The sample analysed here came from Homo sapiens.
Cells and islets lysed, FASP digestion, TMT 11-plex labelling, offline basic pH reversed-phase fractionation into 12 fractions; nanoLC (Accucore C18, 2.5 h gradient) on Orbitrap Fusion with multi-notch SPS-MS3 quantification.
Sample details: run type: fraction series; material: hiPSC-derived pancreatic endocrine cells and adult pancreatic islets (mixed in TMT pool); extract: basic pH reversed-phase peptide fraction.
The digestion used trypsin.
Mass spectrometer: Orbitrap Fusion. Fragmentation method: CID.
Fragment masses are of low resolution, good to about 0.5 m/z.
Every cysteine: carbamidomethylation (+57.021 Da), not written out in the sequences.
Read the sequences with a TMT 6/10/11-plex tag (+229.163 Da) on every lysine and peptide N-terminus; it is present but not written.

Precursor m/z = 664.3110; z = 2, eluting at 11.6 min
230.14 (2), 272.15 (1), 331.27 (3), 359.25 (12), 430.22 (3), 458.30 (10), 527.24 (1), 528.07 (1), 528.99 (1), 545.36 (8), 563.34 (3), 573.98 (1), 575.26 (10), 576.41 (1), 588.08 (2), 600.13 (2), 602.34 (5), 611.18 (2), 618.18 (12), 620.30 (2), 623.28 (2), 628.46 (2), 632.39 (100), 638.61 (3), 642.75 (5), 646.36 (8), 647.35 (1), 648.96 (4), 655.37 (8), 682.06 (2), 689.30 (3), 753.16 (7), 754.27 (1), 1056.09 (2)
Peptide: TEDYGM[+15.9949]GPGR
Match confidence: 0.60
Close rivals: anything else [0.40]
Precursor neutral mass: 1326.607 Da
Fragment annotation: 331.27 [b_1] | 575.26 [b_3] | 576.41 [b_3 iso1] | 655.37 [precursor-H2O 2+] | 753.16 [y_7] | 754.27 [y_7 iso1]